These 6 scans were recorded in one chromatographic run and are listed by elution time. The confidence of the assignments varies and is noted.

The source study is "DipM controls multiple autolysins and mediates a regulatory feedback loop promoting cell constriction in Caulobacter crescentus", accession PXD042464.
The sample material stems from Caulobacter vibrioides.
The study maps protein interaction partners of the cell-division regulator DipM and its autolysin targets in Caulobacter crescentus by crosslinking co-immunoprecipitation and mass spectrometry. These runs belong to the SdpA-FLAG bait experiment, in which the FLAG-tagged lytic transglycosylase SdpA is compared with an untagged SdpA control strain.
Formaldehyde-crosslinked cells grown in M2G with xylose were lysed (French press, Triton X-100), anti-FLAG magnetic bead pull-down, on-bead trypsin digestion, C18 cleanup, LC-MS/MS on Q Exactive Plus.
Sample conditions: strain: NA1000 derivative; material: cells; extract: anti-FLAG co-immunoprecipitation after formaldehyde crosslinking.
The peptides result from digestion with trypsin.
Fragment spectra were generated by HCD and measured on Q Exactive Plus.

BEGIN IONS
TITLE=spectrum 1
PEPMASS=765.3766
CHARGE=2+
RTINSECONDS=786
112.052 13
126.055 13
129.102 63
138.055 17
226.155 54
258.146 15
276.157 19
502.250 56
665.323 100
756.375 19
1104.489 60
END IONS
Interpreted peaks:
276.157,y2+
502.250,y4+
1104.489,y10+
665.323,y12++
129.102,y1-H2O+
258.146,y2-H2O+
756.375,precursor-H2O++
226.155,int PK
Call: VTPKGESPMTPEEK
Reliability: 90%
Precursor error: -3.7 ppm; Share of listed intensity explained: 90%; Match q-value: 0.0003; Measured neutral mass: 1528.739 Da; Order not fixed by the main ion series: V1-T2, P3-K4, G5-T10, P11-E12, E13-K14

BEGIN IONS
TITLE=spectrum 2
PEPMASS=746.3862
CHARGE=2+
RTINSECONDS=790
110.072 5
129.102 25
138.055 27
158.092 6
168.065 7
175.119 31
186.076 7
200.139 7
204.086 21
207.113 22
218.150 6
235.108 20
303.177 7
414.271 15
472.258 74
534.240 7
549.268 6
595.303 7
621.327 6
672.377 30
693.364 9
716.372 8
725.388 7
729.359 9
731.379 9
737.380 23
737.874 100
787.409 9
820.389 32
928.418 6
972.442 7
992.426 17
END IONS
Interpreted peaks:
175.119,y1+
303.177,y3+
672.377,y7+
787.409,y8+
472.258,y9++
235.108,b2+
549.268,b5+
820.389,b7+
595.303,b11++
158.092,y1-NH3+
207.113,a2+
737.380,precursor-H2O++
737.874,precursor-NH3++
200.139,int AK
Call: SFAKDRDLAANAGR
Reliability: 90%
Precursor error: -0.8 ppm; Share of listed intensity explained: 65%; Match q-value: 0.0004; Measured neutral mass: 1490.758 Da; Order not fixed by the main ion series: S1-F2, A3-D5, L8-N11, A12-G13

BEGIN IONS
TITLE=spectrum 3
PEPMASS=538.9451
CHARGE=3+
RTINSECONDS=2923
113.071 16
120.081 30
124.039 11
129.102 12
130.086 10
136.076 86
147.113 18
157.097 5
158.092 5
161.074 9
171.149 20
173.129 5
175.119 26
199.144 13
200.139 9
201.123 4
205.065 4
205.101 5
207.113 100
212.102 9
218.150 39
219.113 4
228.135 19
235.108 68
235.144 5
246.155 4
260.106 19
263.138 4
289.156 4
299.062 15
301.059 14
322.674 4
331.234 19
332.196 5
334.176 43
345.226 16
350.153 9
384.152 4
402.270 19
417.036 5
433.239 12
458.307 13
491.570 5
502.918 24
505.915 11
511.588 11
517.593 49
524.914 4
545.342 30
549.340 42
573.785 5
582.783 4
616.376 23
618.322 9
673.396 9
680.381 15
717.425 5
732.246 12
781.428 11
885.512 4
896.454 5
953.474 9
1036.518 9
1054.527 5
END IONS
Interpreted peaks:
147.113,y1+
218.150,y2+
331.234,y3+
402.270,y4+
549.340,y5+
680.381,y6+
781.428,y7+
896.454,y8+
953.474,y9+
1054.527,y10+
235.108,b2+
334.176,b3+
129.102,y1-H2O+
130.086,y1-NH3+
200.139,y2-H2O+
201.123,y2-NH3+
1036.518,y10-H2O+
582.783,y11-H2O++
207.113,a2+
171.149,int VV-CO
199.144,int VV
219.113,int FA
228.135,int VQ
235.144,int YV-CO
263.138,int YV
332.196,int FAI
350.153,int MFA
120.081,Imm-F
136.076,Imm-Y
Call: AYVVQTGDTMFAIAK
Reliability: 99%
Precursor error: +0.7 ppm; Share of listed intensity explained: 61%; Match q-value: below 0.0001; Measured neutral mass: 1613.813 Da; Order not fixed by the main ion series: A1-Y2, V4-Q5

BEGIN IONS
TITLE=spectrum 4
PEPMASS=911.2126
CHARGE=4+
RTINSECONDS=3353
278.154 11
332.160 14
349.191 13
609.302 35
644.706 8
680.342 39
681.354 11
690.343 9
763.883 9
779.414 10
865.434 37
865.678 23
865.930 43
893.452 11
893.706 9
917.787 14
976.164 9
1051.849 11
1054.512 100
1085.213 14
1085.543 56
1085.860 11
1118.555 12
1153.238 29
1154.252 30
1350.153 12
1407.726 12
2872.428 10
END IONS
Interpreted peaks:
278.154,y2+
349.191,y3+
609.302,y5+
680.342,y6+
779.414,y7+
1054.512,y19++
1118.555,y20++
1085.213,y29+++
1153.238,y31+++
893.452,y32++++
332.160,y3-NH3+
893.706,y32++++ 13C
Call: ALGFTNIKVDEFAKPSWSRGEESAELVAPYAMK
Reliability: 90%
Precursor error: -0.6 ppm; Share of listed intensity explained: 49%; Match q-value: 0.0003; Measured neutral mass: 3640.821 Da; Order not fixed by the main ion series: G3-F4, T5-A13, P15-L26, P29-Y30, M32-K33

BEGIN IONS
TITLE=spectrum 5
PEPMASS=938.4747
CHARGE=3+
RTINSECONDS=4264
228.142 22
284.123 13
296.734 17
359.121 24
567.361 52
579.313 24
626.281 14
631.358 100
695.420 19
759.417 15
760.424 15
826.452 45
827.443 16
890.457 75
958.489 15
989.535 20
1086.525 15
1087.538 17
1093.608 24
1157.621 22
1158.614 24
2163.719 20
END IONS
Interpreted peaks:
631.358,y5+
759.417,y6+
890.457,y7+
989.535,y8+
1157.621,y10+
579.313,y10++
1086.525,b11+
567.361,y5-CH4SO+
695.420,y6-CH4SO+
284.123,int DPA
359.121,int GADD
1087.538,b11+ 13C
Call: ALADSGDLTLELVGADDPAVMQPLVM[Oxidation]R
Reliability: 60%
Measured neutral mass: 2812.402 Da

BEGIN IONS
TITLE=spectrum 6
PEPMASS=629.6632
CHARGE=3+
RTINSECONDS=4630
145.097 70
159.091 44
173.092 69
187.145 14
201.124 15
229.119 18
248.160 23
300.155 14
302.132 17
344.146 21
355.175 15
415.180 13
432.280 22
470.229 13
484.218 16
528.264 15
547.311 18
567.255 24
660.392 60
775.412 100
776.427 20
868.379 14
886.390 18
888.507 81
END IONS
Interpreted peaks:
248.160,y2+
432.280,y4+
547.311,y5+
660.392,y6+
775.412,y7+
888.507,y8+
173.092,b2+
302.132,b3+
470.229,b5+
886.390,b8+
868.379,b8-H2O+
145.097,a2+
201.124,int LD-CO
229.119,int LD
300.155,int IDA
344.146,int DID
355.175,int PAW
415.180,int DIDA
484.218,int EPAW
159.091,Imm-W
Call: TAEPAWETILDIDALTK
Reliability: 99%
Precursor error: +0.2 ppm; Share of listed intensity explained: 90%; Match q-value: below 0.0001; Measured neutral mass: 1885.968 Da; Order not fixed by the main ion series: T1-A2, P4-A5, W6-T8, A14-L15, T16-K17